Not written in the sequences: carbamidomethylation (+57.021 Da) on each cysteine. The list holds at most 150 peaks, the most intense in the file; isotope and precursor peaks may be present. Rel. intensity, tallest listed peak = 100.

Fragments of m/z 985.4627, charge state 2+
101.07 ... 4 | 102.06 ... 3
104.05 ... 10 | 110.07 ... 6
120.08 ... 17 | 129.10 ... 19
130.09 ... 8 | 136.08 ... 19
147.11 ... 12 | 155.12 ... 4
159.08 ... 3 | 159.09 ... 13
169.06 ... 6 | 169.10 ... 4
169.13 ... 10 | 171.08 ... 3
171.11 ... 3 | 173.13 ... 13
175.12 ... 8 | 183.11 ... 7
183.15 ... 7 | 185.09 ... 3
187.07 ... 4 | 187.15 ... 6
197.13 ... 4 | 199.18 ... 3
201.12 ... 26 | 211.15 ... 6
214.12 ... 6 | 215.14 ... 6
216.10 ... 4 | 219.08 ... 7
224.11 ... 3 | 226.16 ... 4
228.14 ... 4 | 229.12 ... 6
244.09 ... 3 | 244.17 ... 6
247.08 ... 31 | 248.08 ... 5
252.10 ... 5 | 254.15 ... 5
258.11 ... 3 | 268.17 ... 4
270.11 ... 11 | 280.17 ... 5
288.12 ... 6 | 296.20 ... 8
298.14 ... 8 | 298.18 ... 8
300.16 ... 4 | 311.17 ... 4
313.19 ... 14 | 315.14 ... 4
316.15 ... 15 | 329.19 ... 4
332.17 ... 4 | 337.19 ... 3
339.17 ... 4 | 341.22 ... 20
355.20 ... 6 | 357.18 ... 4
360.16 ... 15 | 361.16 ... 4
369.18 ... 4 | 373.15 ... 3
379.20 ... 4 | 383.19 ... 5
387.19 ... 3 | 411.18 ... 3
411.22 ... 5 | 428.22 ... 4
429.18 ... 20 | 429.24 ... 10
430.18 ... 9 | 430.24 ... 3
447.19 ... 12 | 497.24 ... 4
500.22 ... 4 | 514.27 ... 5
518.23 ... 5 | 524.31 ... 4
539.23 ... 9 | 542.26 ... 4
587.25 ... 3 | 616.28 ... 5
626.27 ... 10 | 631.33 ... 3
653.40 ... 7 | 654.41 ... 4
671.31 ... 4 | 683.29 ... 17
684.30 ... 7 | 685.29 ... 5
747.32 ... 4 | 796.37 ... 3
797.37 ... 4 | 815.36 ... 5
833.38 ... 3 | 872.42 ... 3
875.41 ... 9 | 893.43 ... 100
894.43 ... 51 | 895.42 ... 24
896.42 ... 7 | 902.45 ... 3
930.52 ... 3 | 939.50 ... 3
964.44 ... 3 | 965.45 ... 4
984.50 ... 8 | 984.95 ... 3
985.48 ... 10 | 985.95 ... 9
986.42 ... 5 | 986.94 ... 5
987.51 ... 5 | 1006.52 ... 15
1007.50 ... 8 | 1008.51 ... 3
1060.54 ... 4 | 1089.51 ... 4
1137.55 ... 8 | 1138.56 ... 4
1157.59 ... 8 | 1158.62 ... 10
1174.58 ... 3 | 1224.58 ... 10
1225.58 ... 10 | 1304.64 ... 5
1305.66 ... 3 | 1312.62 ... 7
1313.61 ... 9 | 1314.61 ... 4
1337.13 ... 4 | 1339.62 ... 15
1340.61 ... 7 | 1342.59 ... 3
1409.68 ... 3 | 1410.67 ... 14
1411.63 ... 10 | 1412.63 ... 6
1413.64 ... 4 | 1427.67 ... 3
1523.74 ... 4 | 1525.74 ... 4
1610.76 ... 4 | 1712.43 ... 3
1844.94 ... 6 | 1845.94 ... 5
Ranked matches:
#1 MDLSLADSMIPLGSCTMK: confident
Elemental formula: C81H140N20O28S4
Calculated monoisotopic mass: 1968.9029 Da
Precursor error: +4.0 ppm
Matched intensity: 45%
Source protein: Glycine cleavage system P protein (GCV2, A0A1D8PE97)
Residues: 526-543
Species: Candida albicans
Matched peaks:
104.05  immonium M
129.10  y1-H2O
130.09  y1-NH3
147.11  y1
219.08  a2
247.08  b2
268.17  PLG internal
298.14  DLS-H2O internal
300.16  LAD internal
316.15  DLS internal
332.17  a3
355.20  PLGS internal
360.16  b3
361.16  b3 iso1
379.20  y3
387.19  SLAD internal
429.18  b4-H2O
429.24  DLSL internal
430.18  b4-H2O iso1
430.24  DLSL internal iso1
447.19  b4
539.23  y4
542.26  b5-H2O
616.28  PLGSCT internal
626.27  y5
631.33  b6
683.29  y6
796.37  y7
797.37  y15-NH3++
815.36  b8-H2O
833.38  b8
875.41  y8-H2O
893.43  y8
894.43  y8 iso1
1006.52  y9
1137.55  y10
1138.56  y10 iso1
1174.58  b11
1224.58  y11
1225.58  y11 iso1
1339.62  y12
1410.67  y13
1523.74  y14
1610.76  y15

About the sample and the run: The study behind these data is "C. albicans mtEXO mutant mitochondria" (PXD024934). In terms of species, the sample is from Candida albicans. Recorded for this sample: material: isolated mitochondria; extract: FASP trypsin digest. The enzyme used for digestion was trypsin. Fragment spectra were generated by HCD and measured on LTQ Orbitrap Elite.